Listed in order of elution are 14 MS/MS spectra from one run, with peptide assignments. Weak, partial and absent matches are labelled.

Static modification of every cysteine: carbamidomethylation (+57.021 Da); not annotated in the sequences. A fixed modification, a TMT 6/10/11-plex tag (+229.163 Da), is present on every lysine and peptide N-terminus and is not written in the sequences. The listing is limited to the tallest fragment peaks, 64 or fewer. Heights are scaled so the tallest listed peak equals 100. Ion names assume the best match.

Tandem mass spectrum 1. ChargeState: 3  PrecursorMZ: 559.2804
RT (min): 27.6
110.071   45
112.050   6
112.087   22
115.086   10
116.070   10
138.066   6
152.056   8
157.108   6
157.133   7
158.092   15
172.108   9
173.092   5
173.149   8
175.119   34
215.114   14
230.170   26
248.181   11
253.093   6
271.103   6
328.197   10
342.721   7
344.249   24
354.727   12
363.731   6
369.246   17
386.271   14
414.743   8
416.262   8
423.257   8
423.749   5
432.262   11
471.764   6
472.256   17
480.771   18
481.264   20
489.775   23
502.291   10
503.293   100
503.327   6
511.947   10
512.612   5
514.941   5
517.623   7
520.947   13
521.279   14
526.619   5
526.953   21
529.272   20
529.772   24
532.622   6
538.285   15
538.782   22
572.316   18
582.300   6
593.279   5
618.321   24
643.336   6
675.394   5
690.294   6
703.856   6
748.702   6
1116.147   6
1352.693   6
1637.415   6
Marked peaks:
mz,ion
175.12,y1 +R
416.26,y4 +AIG
386.27,b1 +R
363.73,b4²⁺ +PSR
432.26,b5²⁺ +H
489.78,b6²⁺ +D
157.11,y1-H2O
158.09,y1-NH3
215.11,y2-NH3
328.20,y3-NH3
354.73,b4-H2O²⁺
423.26,b5-H2O²⁺
423.75,b5-NH3²⁺
480.77,b6-H2O²⁺
481.26,b6-NH3²⁺
538.29,b7-NH3²⁺
593.28,int PSRHD
110.07,imm H
112.09,imm R-NH3
230.17,whole tag
538.78,b7-NH3²⁺+i
Match: RPSRHDNS(+79.97)AIGR selected as M+1 60%; else RPS(+79.97)RHDNSAIGR selected as M+1 30%; else RPSRHDN(+0.98)S(+79.97)AIGR 5%
Protein: Rho guanine nucleotide exchange factor 12 (ARHGEF12, Q9NZN5) | Protein positions: 606-617 | Observed mass: 1674.819 Da (M+1 peak)

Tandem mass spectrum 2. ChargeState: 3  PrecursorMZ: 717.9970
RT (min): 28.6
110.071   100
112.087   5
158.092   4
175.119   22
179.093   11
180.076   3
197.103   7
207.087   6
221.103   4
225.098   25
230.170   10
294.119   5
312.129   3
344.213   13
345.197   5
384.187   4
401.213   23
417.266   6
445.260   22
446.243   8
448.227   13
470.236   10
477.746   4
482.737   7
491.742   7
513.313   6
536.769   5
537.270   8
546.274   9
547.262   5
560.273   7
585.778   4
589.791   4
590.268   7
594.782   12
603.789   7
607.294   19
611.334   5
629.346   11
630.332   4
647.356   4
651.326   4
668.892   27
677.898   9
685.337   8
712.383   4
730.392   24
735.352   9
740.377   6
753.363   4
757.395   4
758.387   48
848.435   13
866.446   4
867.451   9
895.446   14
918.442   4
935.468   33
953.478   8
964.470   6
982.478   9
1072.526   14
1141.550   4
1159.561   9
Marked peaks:
mz,ion
175.12,y1 +R
401.21,y3 +PE
344.21,b1 +N
445.26,b2 +T
629.35,b4 +PS
158.09,y1-NH3
384.19,y3-NH3
470.24,y4-H3PO4
607.29,y5-H3PO4
735.35,y6-H3PO4
848.44,y7-H3PO4
935.47,y8-H3PO4
1072.53,y9-H3PO4
536.77,y9-H3PO4²⁺
1159.56,y10-H3PO4
611.33,b4-H2O
740.38,b5-NH3
964.47,b7-NH3
482.74,b7-NH3²⁺
594.78,b9-NH3²⁺
651.33,b10-NH3²⁺
417.27,a2
197.10,int HS-CO
207.09,int HS-H2O
225.10,int HS
294.12,int SHS-H2O
312.13,int SHS
110.07,imm H
112.09,imm R-NH3
230.17,whole tag
537.27,y9-H3PO4²⁺+i
Match: NTPSQHSHSIQHS(+79.97)PER selected as M+1 95%
Bond coverage: 5 of 15 | Protein: Bcl-2-associated transcription factor 1 (BCLAF1, Q9NYF8) | Protein positions: 256-271 | Observed mass: 2150.969 Da (M+1 peak) | Order taken from the database: P3-S4, Q5-S13, P14-E15

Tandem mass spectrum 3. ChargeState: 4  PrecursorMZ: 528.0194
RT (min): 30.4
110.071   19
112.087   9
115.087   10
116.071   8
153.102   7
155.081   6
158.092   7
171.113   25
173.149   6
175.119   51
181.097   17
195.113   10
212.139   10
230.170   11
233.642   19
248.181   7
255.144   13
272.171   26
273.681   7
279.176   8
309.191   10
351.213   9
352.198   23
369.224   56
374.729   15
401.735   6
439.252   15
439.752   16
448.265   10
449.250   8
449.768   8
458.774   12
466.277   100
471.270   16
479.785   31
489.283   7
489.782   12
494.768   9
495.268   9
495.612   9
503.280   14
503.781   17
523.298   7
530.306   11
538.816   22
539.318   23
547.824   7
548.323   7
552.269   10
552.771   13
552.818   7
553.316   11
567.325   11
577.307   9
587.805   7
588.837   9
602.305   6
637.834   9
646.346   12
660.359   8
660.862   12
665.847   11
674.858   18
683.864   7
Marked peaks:
mz,ion
175.12,y1 +R
272.17,y2 +P
369.22,y3 +P
466.28,y4 +P
233.64,y4²⁺
567.33,y5 +T
552.27,b6²⁺
158.09,y1-NH3
255.14,y2-NH3
351.21,y3-H2O
352.20,y3-NH3
448.27,y4-H2O
449.25,y4-NH3
494.77,y10-H2O²⁺
374.73,b4-H3PO4²⁺
439.25,b5-H3PO4²⁺
503.28,b6-H3PO4²⁺
552.82,b7-H3PO4²⁺
155.08,int GP
171.11,int VA
195.11,int PP
110.07,imm H
112.09,imm R-NH3
230.17,whole tag
439.75,b5-H3PO4²⁺+i
495.27,y10-H2O²⁺+i
503.78,b6-H3PO4²⁺+i
552.77,b6²⁺+i
Match: RRHS(+79.97)EQVAN(+0.98)GPTPPPR 85%
Bond coverage: 6 of 15 | Protein: Protein FAM83G (FAM83G, A6ND36) | Protein positions: 631-646 | Observed mass: 2108.048 Da | Order taken from the database: R1-Q6, V7-P11

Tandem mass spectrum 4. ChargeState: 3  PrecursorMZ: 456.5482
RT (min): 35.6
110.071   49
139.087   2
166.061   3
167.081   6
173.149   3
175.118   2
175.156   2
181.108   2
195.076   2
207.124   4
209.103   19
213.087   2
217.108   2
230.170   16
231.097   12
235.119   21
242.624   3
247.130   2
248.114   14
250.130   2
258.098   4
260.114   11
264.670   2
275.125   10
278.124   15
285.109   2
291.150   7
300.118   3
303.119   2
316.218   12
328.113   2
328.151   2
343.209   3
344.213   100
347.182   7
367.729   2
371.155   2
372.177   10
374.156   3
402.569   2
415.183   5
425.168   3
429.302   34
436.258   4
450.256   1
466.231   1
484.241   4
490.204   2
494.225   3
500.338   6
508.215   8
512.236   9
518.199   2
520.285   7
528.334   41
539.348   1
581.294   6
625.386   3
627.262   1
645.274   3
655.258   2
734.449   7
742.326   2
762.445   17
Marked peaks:
mz,ion
231.10,y2 +PD
344.21,b1 +N
528.33,b3 +LA
625.39,b4 +P
762.45,b5 +H
450.26,b6²⁺ +H
213.09,y2-H2O
300.12,y3-H3PO4
371.16,y4-H3PO4
508.22,y5-H3PO4
645.27,y6-H3PO4
742.33,y7-H3PO4
520.29,b8-H3PO4²⁺
316.22,a1
429.30,a2
500.34,a3
734.45,a5
181.11,int HA-CO
207.12,int PH-CO
209.10,int HA
235.12,int PH
247.13,int HH-CO
275.13,int HH
372.18,int PHH
110.07,imm H
230.17,whole tag
Match: NLAPHHAS(+79.97)PD 99%
Bond coverage: 6 of 9 | Protein: Nuclear receptor corepressor 2 (NCOR2, Q9Y618) | Protein positions: 1998-2007 | Observed mass: 1366.623 Da | Order taken from the database: L2-A3, A7-S8, P9-D10

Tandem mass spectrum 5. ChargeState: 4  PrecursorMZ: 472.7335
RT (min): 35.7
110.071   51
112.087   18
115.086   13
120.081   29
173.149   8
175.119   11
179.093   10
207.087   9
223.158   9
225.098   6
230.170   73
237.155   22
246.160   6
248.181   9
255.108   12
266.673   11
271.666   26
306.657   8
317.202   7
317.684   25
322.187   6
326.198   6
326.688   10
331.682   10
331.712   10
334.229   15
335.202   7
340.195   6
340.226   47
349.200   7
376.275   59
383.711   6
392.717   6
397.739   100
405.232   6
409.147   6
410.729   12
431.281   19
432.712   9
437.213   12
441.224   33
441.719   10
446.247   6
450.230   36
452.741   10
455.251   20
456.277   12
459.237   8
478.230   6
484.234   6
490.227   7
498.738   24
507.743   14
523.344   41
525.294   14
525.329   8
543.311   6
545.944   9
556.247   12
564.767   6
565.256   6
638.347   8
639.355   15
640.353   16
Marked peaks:
mz,ion
376.28,y1 +K
523.34,y2 +F
340.23,y3²⁺ +R
397.74,y4²⁺ +D
455.25,y5²⁺ +N(+0.98)
317.20,b1 +S
237.16,b2²⁺ +R
349.20,b4²⁺ +SH
331.71,y3-NH3²⁺
446.25,y5-H2O²⁺
456.28,b2-NH3
543.31,b3-NH3
271.67,b3-H2O²⁺
340.20,b4-H2O²⁺
383.71,b5-H3PO4²⁺
441.22,b6-H3PO4²⁺
498.74,b7-H3PO4²⁺
556.25,b8-H3PO4²⁺
207.09,int SH-H2O
225.10,int SH
110.07,imm H
112.09,imm R-NH3
120.08,imm F
230.17,whole tag
Match: SRSHS(+79.97)DN(+0.98)DRFK 90%
Bond coverage: 8 of 10 | Protein: Serine/arginine-rich splicing factor 10 (SRSF10, O75494) | Protein positions: 156-166 | Observed mass: 1886.905 Da | Order taken from the database: S3-H4, S5-D6

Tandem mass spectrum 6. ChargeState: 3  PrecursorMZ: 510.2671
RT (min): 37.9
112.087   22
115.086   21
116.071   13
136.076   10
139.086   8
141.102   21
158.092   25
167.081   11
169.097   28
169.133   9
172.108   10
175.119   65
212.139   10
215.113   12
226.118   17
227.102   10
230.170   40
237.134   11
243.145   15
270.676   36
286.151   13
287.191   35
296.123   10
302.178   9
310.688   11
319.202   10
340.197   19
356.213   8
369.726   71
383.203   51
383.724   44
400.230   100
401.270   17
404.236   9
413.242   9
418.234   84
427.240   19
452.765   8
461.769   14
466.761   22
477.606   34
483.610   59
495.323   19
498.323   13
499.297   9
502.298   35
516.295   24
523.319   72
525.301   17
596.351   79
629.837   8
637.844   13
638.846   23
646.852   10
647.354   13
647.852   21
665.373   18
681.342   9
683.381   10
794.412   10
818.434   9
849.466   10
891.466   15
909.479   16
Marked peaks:
mz,ion
175.12,y1 +R
400.23,y4 +PAG
499.30,y5 +V
596.35,y6 +P
287.19,b1 +G
270.68,b3²⁺ +PR
319.20,b4²⁺ +P
383.72,b5²⁺ +E
158.09,y1-NH3
215.11,y2-NH3
286.15,y3-NH3
383.20,y4-NH3
665.37,y7-H3PO4
794.41,y8-H3PO4
891.47,y9-H3PO4
523.32,b3-NH3
310.69,b4-NH3²⁺
418.23,b6-H3PO4²⁺
466.76,b7-H3PO4²⁺
516.30,b8-H3PO4²⁺
477.61,prec-H3PO4³⁺
141.10,int PA-CO
169.10,int PA
226.12,int PAG
227.10,int PE
112.09,imm R-NH3
230.17,whole tag
Match: GPRPES(+79.97)PVPAGR 99%
Bond coverage: 8 of 11 | Protein: Phosphatidylserine synthase 2 (PTDSS2, Q9BVG9) | Protein positions: 11-22 | Observed mass: 1527.779 Da | Order taken from the database: P2-R3, P9-G11

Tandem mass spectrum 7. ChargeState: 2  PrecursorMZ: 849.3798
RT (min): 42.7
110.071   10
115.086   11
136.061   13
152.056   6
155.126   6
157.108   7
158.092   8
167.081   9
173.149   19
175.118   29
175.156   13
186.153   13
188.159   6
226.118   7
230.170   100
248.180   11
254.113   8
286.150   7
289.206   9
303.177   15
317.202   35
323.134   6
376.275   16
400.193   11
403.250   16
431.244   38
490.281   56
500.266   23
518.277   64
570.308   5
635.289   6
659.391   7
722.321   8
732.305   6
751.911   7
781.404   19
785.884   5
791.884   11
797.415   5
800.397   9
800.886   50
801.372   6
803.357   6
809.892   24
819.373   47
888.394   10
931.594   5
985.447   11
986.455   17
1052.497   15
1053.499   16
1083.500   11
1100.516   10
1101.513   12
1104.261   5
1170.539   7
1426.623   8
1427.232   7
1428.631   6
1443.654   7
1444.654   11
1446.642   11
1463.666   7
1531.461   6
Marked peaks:
mz,ion
175.12,y1 +R
303.18,y2 +Q
635.29,y5 +SMN
722.32,y6 +S
819.37,y7 +P
317.20,b1 +S
431.24,b2 +N
518.28,b3 +S
157.11,y1-H2O
158.09,y1-NH3
286.15,y2-NH3
400.19,y3-NH3
801.37,y7-H2O
888.39,y8-H3PO4
985.45,y9-H3PO4
500.27,b3-H2O
781.40,b6-H3PO4
289.21,a1
403.25,a2
490.28,a3
800.40,prec-H3PO4²⁺
230.17,whole tag
Match: SNSPPS(+79.97)PSSMNQR 98%
Bond coverage: 8 of 12 | Protein: Interferon regulatory factor 2-binding protein 2 (IRF2BP2, Q7Z5L9) | Protein positions: 455-467 | Observed mass: 1696.745 Da | Order taken from the database: P4-S6, S9-N11

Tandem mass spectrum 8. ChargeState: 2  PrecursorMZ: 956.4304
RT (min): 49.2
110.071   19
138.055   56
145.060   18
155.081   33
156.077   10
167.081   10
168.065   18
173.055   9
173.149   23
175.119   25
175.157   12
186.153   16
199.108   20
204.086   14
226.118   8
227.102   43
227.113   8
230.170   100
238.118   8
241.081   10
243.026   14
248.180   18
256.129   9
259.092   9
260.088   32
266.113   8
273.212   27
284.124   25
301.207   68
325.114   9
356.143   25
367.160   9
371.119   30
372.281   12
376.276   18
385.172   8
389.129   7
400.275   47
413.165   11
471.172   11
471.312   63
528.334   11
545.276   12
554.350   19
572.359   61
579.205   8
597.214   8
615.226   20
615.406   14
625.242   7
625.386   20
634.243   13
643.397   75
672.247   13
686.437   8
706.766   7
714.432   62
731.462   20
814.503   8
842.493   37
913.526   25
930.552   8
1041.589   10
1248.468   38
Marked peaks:
mz,ion
301.21,b1 +A
400.28,b2 +V
471.31,b3 +A
572.36,b4 +T
643.40,b5 +A
714.43,b6 +A
842.49,b7 +Q
913.53,b8 +A
1041.59,b9 +Q
145.06,y2-H2O
260.09,y3-H2O
389.13,y4-H2O
615.23,y6-H2O
672.25,y7-H2O
554.35,b4-H2O
625.39,b5-H2O
273.21,a1
372.28,a2
615.41,a5
686.44,a6
814.50,a7
155.08,int GP
199.11,int PE-CO
227.10,int PE
241.08,int EE-H2O
259.09,int EE
266.11,int GPE-H2O
284.12,int GPE
356.14,int PEE
413.17,int GPEE
471.17,int PEED
230.17,whole tag
Match: AVATAAQAQT(+79.97)GPEEDSG 65%; else AVATAAQAQTGPEEDS(+79.97)G 35%
Protein: Treacle protein (TCOF1, Q13428) | Protein positions: 853-869 | Observed mass: 1910.846 Da

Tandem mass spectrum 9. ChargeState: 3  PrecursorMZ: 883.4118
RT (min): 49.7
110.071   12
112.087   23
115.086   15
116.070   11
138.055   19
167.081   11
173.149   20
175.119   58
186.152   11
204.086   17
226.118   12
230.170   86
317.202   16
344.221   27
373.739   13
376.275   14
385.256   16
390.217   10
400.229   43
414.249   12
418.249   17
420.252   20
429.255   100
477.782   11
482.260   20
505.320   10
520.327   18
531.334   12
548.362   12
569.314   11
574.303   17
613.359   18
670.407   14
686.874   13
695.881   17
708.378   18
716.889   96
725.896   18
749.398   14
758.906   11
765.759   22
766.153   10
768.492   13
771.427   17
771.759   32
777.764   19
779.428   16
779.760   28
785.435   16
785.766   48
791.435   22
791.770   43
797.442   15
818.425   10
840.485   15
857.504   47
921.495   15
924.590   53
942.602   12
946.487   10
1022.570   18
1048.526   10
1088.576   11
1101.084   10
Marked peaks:
mz,ion
175.12,y1 +R
400.23,y3 +PQ
317.20,b1 +S
418.25,b2 +T
531.33,b3 +L
344.22,b4²⁺ +R
779.43,y7-H3PO4
390.22,y7-H3PO4²⁺
482.26,y9-H3PO4²⁺
670.41,b4-NH3
857.50,b6-H3PO4
429.26,b6-H3PO4²⁺
477.78,b7-H3PO4²⁺
574.30,b8-H2O²⁺
613.36,b10-H3PO4²⁺
112.09,imm R-NH3
230.17,whole tag
Match: STLRST(+79.97)PLASPS(+79.97)PSPGRS(+79.97)PQR 30%; else STLRST(+79.97)PLAS(+79.97)PSPSPGRS(+79.97)PQR 25%; else STLRST(+79.97)PLASPSPS(+79.97)PGRS(+79.97)PQR 25%
Observed mass: 2647.214 Da

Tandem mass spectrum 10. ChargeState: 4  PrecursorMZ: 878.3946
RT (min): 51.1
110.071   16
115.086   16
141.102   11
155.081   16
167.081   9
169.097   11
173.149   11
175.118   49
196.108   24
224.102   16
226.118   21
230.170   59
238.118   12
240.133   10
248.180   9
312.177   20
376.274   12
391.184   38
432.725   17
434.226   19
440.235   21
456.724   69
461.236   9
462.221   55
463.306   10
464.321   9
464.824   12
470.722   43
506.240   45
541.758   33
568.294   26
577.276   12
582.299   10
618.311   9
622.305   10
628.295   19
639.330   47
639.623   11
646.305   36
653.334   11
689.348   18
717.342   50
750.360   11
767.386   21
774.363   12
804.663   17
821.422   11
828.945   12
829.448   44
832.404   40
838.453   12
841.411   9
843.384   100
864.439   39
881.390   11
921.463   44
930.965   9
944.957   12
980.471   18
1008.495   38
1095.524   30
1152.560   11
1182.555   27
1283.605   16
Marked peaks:
mz,ion
175.12,y1 +R
312.18,y2 +H
440.24,y3 +Q
568.29,y4 +Q
639.33,y5 +A
767.39,y6 +Q
864.44,y7 +P
432.73,y7²⁺
921.46,y8 +G
1008.50,y9 +S
1095.52,y10 +S
1182.56,y11 +S
1283.61,y12 +T
461.24,b2 +CA
622.31,y5-NH3
750.36,y6-NH3
1152.56,y24-NH3²⁺
226.12,int PGA
240.13,int PAA
110.07,imm H
230.17,whole tag
Match: CAPS(+79.97)AGS(+79.97)PAAAVGRESPGAAATSSSGPQAQQHR selected as M+2 45%; else CAPSAGS(+79.97)PAAAVGRES(+79.97)PGAAATSSSGPQAQQHR selected as M+2 30%; else CAPS(+79.97)AGSPAAAVGRES(+79.97)PGAAATSSSGPQAQQHR selected as M+2 10%
Protein: 7SK snRNA methylphosphate capping enzyme (MEPCE, Q7L2J0) | Protein positions: 54-86 | Observed mass: 3509.549 Da (M+2 peak)

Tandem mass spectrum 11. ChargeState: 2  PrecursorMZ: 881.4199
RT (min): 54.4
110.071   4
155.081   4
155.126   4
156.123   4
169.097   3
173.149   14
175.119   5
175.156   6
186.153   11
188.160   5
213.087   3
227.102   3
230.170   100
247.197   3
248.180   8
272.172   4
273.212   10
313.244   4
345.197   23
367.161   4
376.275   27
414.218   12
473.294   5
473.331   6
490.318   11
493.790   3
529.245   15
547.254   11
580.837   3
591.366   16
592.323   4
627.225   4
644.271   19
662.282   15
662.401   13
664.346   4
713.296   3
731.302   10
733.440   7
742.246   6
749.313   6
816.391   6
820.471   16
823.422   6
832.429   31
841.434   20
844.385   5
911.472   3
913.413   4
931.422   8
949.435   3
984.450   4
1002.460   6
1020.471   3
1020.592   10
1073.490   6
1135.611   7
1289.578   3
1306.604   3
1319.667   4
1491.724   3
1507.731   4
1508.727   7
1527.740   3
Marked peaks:
mz,ion
376.28,y1 +K
490.32,y2 +N
591.37,y3 +T
662.40,y4 +A
733.44,y5 +A
820.47,y6 +S
1020.59,y8 +SI
1135.61,y9 +D
345.20,b1 +D
627.23,b3 +S(+79.97)D
742.25,b4 +D
473.29,y2-NH3
1319.67,y11-H3PO4
414.22,b2-H3PO4
529.25,b3-H3PO4
644.27,b4-H3PO4
731.30,b5-H3PO4
844.39,b6-H3PO4
931.42,b7-H3PO4
1002.46,b8-H3PO4
1073.49,b9-H3PO4
832.43,prec-H3PO4²⁺
230.17,whole tag
Match: DS(+79.97)DDSISAATNK 99%
Bond coverage: 9 of 11 | Protein: Double-strand break repair protein MRE11 (MRE11, P49959) | Protein positions: 557-568 | Observed mass: 1760.825 Da | Order taken from the database: S2-D3, S5-I6

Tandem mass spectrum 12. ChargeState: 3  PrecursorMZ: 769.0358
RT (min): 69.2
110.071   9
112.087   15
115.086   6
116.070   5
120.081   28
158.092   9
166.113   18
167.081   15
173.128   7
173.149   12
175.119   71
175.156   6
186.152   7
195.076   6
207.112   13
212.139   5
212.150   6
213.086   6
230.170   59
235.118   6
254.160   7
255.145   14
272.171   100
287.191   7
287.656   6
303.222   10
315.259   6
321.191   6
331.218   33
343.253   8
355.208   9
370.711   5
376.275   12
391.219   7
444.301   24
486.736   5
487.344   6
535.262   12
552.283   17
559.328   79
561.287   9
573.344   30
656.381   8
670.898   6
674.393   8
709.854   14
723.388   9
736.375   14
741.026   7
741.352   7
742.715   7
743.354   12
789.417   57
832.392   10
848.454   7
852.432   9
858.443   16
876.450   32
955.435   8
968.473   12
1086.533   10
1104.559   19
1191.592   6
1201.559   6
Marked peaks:
mz,ion
175.12,y1 +R
272.17,y2 +P
561.29,y9²⁺
331.22,b1 +T
444.30,b2 +L
573.34,b3 +Q(+0.98)
158.09,y1-NH3
254.16,y2-H2O
255.15,y2-NH3
355.21,y3-H2O
370.71,y6-H2O²⁺
552.28,y9-H2O²⁺
709.85,y12-H2O²⁺
656.38,b4-H3PO4
858.44,b6-H3PO4
968.47,b15-H3PO4²⁺
303.22,a1
736.38,prec-H3PO4³⁺
112.09,imm R-NH3
120.08,imm F
230.17,whole tag
Match: TLQ(+0.98)T(+79.97)DSIDSFETQRTPR 70%; else TLQTDS(+79.97)IDSFETQRTPR selected as M+1 5%
Observed mass: 2304.086 Da

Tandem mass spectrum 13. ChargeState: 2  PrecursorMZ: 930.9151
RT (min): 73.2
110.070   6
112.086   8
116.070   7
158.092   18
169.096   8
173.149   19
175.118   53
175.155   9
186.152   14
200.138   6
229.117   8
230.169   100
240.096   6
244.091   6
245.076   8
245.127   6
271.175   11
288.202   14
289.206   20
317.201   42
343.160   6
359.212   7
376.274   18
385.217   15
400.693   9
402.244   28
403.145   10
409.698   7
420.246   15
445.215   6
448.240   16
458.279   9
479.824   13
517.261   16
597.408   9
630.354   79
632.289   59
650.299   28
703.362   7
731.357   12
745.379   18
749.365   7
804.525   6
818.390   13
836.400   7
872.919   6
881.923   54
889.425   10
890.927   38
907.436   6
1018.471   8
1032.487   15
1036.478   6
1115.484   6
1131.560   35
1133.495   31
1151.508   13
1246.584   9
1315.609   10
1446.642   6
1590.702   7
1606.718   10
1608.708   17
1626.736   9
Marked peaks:
mz,ion
175.12,y1 +R
288.20,y2 +L
402.24,y3 +N
630.35,y5 +VQ(+0.98)
745.38,y6 +D
317.20,b1 +S
448.24,b2 +M
650.30,b4 +SD
749.37,b5 +V
158.09,y1-NH3
271.18,y2-NH3
385.22,y3-NH3
1315.61,y12-H3PO4
1446.64,y13-H3PO4
517.26,b3-H2O
632.29,b4-H2O
731.36,b5-H2O
818.39,b6-H3PO4
889.43,b7-H3PO4
1018.47,b8-H3PO4
1133.50,b9-H3PO4
289.21,a1
420.25,a2
881.92,prec-H3PO4²⁺
229.12,int VQ(+0.98)
244.09,int Q(+0.98)N
245.08,int ED
343.16,int VQ(+0.98)N
112.09,imm R-NH3
230.17,whole tag
Match: SMSDVS(+79.97)AEDVQ(+0.98)NLR 90%
Bond coverage: 9 of 13 | Protein: LIM domain only protein 7 (LMO7, Q8WWI1) | Protein positions: 704-717 | Observed mass: 1859.816 Da | Order taken from the database: S3-D4, S6-E8, V10-Q11

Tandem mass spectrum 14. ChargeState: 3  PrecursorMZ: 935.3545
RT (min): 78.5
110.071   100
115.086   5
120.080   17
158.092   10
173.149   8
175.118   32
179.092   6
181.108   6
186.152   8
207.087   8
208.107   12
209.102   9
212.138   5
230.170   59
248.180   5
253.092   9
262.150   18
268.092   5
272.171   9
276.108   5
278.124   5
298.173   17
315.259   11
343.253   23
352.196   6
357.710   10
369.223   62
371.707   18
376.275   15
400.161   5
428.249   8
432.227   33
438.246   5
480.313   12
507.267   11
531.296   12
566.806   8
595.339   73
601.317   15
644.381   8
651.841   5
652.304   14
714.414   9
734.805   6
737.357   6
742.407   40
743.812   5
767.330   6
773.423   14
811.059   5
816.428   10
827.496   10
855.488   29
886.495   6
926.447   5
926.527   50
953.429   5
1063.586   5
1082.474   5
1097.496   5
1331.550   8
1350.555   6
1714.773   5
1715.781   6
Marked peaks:
mz,ion
175.12,y1 +R
272.17,y2 +P
369.22,y3 +P
343.25,b1 +L
480.31,b2 +H
595.34,b3 +D
298.17,b3²⁺
742.41,b4 +F
371.71,b4²⁺
855.49,b5 +L
428.25,b5²⁺
926.53,b6 +A
1063.59,b7 +H
158.09,y1-NH3
352.20,y3-NH3
438.25,y4-H3PO4
566.81,b8-H3PO4²⁺
315.26,a1
714.41,a4
827.50,a5
181.11,int AH-CO
209.10,int AH
253.09,int HD
400.16,int HDF
110.07,imm H
120.08,imm F
230.17,whole tag
Match: LHDFLAHS(+79.97)SEES(+79.97)EETS(+79.97)S(+79.97)PPR 25%; else LHDFLAHS(+79.97)SEESEET(+79.97)S(+79.97)S(+79.97)PPR 15%; else LHDFLAHS(+79.97)SEES(+79.97)EET(+79.97)SS(+79.97)PPR 15%; else LHDFLAHS(+79.97)S(+79.97)EESEETS(+79.97)S(+79.97)PPR 15%
Observed mass: 2803.042 Da

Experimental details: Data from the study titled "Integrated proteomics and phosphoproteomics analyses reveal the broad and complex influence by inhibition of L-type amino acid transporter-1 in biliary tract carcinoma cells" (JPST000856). The sample was prepared from Homo sapiens. Four biliary tract cancer cell lines were treated with the LAT1-specific inhibitor JPH203 to examine changes in protein expression and phosphorylation signalling. Treated and control samples of each cell line were labelled with tandem mass tags and analysed as whole proteome and as IMAC-enriched phosphoproteome, each labelled set split into several fractions. Conditions of this sample: strain: HuCCT1; material: biliary tract cancer cells; extract: IMAC phosphopeptide enrichment. The digest was prepared with trypsin. Note that the instrument was Q Exactive.